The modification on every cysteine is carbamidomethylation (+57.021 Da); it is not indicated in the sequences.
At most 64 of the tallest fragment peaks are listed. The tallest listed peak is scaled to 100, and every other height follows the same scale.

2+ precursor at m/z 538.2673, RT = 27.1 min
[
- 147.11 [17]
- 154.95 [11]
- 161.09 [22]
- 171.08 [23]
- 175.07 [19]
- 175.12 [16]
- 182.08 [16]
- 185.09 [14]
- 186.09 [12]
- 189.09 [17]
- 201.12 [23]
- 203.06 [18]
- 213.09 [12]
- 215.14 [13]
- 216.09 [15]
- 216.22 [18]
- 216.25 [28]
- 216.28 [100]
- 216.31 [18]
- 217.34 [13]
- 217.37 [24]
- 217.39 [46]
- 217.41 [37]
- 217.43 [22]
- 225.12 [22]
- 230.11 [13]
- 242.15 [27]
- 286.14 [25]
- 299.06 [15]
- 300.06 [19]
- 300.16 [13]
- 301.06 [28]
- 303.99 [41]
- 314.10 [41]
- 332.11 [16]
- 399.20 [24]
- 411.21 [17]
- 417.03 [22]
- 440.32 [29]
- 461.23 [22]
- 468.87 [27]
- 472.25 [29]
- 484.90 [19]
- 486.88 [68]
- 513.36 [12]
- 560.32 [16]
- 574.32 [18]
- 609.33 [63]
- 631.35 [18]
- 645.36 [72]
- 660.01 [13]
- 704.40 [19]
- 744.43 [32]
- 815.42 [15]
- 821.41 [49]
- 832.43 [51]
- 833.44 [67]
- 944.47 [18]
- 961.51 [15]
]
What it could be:
1) DSEVALDAQK (99%)
Modifications: none; Theoretical neutral mass: 1074.5193 Da; Precursor mass error: +0.7 ppm; Backbone bonds with an ion: 6 of 9; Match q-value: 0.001; Organism: Danio rerio; Measured neutral mass: 1074.520 Da
Identified fragments:
y1 147.11
y4 461.23
y5 574.32
y6 645.36
b2 203.06
b3 332.11
b3-H2O 314.10
a2 175.07

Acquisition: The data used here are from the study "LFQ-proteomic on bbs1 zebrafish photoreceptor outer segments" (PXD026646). Sample species: Danio rerio. Enzymatic digestion was performed using trypsin. Measured on Q Exactive HF (HCD).